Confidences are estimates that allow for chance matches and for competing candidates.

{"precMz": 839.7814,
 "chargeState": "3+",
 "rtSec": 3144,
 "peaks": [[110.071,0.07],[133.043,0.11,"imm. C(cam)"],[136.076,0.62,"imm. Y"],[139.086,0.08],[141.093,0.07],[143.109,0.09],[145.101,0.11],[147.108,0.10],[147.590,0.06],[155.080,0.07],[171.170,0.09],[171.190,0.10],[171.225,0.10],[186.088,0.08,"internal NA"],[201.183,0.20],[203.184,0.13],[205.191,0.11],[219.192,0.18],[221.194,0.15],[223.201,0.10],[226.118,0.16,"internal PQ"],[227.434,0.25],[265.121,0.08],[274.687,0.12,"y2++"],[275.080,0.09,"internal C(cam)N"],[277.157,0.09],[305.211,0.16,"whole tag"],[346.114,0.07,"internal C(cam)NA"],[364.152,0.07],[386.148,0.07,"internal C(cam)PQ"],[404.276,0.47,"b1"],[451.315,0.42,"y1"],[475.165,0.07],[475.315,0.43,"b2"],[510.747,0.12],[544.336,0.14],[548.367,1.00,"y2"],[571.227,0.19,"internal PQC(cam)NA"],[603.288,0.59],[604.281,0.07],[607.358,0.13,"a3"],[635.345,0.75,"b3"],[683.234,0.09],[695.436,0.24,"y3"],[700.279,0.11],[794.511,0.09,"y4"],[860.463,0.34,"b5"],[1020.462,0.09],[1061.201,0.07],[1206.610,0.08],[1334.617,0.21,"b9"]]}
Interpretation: (itraq8)-VAC(cam)PQC(cam)NAEYLIVFPK(itraq8), 99%
Modifications: an iTRAQ 8-plex tag on the N-terminus, carbamidomethylation on C3, carbamidomethylation on C6 and an iTRAQ 8-plex tag on K16
Monoisotopic mass: 2516.3381 Da
Error: -6.2 ppm
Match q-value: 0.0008
Residues whose order the peaks leave open: P4-Q5, C6-E9, Y10-I12

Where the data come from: The material is from Capra hircus. Sample details: strain: Anhui white goat; material: ovary; itraq mix: prepubertal and pubertal ovaries. The protease here was trypsin. Source instrument: Q Exactive HF.